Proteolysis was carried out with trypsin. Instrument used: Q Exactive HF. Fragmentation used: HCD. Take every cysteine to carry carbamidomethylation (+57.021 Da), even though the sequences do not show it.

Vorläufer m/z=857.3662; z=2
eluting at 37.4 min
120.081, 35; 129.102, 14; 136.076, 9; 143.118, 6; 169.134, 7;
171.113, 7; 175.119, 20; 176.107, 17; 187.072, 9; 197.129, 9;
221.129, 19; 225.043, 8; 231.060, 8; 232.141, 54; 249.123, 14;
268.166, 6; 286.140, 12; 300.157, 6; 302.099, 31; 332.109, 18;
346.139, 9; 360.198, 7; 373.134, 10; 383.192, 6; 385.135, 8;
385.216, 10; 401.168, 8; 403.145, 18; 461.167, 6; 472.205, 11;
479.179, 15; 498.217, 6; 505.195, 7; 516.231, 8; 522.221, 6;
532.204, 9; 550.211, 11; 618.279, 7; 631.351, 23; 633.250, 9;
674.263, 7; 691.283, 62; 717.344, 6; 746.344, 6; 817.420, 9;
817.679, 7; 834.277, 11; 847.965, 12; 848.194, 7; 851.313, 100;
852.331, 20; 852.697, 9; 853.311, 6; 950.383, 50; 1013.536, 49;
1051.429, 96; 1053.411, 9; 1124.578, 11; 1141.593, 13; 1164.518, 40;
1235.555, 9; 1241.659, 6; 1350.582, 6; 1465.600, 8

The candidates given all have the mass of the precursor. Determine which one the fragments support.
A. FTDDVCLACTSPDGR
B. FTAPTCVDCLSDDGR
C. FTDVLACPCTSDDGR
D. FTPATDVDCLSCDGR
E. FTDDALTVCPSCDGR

Answer: E
Compare the matched b and y ions: 8 for A, 4 for B, 5 for C, 4 for D and 14 for E.

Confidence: 0.99
Peak assignments: y1 at 175.119 | y2 at 232.141 | y6 at 691.283 | y7 at 851.313 | y8 at 950.383 | y9 at 1051.429 | y10 at 1164.518 | y11 at 1235.555 | y11++ at 618.279 | y12 at 1350.582 | y13 at 1465.600 | b2 at 249.123 | b4 at 479.179 | b5 at 550.211 | y6-NH3 at 674.263 | b3-H2O at 346.139 | b4-H2O at 461.167 | b5-H2O at 532.204 | a2 at 221.129 | a5 at 522.221 | DA internal at 187.072 | DD internal at 231.060 | DAL internal at 300.157 | DDA internal at 302.099 | TDD internal at 332.109 | TDDA internal at 403.145 | immonium F at 120.081